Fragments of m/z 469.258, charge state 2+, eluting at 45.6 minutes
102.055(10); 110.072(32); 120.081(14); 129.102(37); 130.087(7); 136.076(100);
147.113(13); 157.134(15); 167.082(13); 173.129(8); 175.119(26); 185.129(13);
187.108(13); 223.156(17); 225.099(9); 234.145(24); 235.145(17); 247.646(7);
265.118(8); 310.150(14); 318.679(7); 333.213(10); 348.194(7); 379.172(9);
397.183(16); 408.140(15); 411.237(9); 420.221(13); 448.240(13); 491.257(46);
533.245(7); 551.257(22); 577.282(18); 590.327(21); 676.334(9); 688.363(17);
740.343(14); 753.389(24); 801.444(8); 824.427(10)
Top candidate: LAYVAASSR 0.99
Intensity explained: 40%
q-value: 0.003
Protein: Myosin motor domain-containing protein (DPMN_026642, A0A9D4RDQ0)
Position in protein: 80-88
Peptide ends: one end was not made by the enzyme
Peak identities: 136.076: Imm-Y | 157.134: a2 | 175.119: y1 | 185.129: b2 | 348.194: b3 | 420.221: y4 | 491.257: y5 | 590.327: y6 | 753.389: y7 | 824.427: y8

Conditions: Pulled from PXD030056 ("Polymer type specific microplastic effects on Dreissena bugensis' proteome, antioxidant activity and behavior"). Sample species: Dreissena rostriformis bugensis. Enzymatic digestion was performed using trypsin. The data come from Q Exactive HF-X.